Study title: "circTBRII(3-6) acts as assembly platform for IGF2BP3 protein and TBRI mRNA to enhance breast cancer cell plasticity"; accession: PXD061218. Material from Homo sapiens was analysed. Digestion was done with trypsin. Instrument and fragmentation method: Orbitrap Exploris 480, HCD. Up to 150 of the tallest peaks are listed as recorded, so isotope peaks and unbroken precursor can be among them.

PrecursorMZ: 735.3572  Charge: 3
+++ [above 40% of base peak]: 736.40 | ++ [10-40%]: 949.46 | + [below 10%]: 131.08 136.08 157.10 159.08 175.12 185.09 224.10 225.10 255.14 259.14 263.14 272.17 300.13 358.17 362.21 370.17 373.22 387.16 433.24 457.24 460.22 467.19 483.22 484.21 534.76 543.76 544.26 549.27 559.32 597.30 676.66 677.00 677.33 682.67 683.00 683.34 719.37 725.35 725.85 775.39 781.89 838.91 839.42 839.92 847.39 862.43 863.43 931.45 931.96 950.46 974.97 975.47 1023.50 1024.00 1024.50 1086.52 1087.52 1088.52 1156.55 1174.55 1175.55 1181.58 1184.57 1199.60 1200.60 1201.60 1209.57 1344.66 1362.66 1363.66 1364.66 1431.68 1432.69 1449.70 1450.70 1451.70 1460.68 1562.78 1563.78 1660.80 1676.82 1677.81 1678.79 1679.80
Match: ASPSGQNISYIHSSSESVTPR
How sure: 99%
Modifications: none; Molecular formula: C92H146N28O35; Theoretical neutral mass: 2203.0505 Da; Error: -0.3 ppm; Share of listed intensity explained: 54%; Bond coverage: 16 of 20; From protein: SWI/SNF-related matrix-associated actin-dependent regulator of chromatin subfamily A-like protein 1 (SMARCAL1, Q9NZC9); Taxon: Homo sapiens; Order not fixed by the main ion series: A1-S2, G5-Q6, S15-E16, S17-V18
Fragment annotation:
- 949.46: y9
- 683.00: y19^3 isotope
- 1086.52: y10
- 682.67: y19^3
- 543.76: y10^2
- 974.97: y18^2
- 862.43: y8
- 975.47: y18^2 isotope
- 683.34: y19^3 2nd isotope
- 950.46: y9 isotope
- 1087.52: y10 isotope
- 931.45: y17^2
- 185.09: internal-SP
- 157.10: internal-SP-CO
- 175.12: y1
- 931.96: y17^2 isotope
- 725.35: y13^2
- 1449.70: y13
- 725.85: y13^2 isotope
- 131.08: a2
- 1450.70: y13 isotope
- 159.08: b2
- 1199.60: y11
- 839.42: y15^2 isotope
- 838.91: y15^2
- 544.26: y10^2 isotope
- 1024.00: y19^2 isotope
- 559.32: y5
- 775.39: y7
- 863.43: y8 isotope
- 534.76: y10-H2O^2
- 370.17: internal-PSGQ
- 1023.50: y19^2
- 1200.60: y11 isotope
- 136.08: Imm-Y
- 272.17: y2
- 781.89: y14^2
- 597.30: internal-PSGQNI
- 1362.66: y12
- 1024.50: y19^2 2nd isotope
- 484.21: internal-PSGQN
- 373.22: y3
- 1363.66: y12 isotope
- 839.92: y15^2 2nd isotope
- 1088.52: y10 2nd isotope
- 255.14: y2-NH3
- 225.10: internal-HS
- 1451.70: y13 2nd isotope
- 300.13: internal-GQN
- 387.16: internal-SGQN
- 1431.68: y13-H2O
- 1201.60: y11 2nd isotope
- 1364.66: y12 2nd isotope
- 1562.78: y14
- 1563.78: y14 isotope
- 1677.81: y15 isotope
- 1432.69: y13-H2O isotope
- 1676.82: y15
- 1344.66: y12-H2O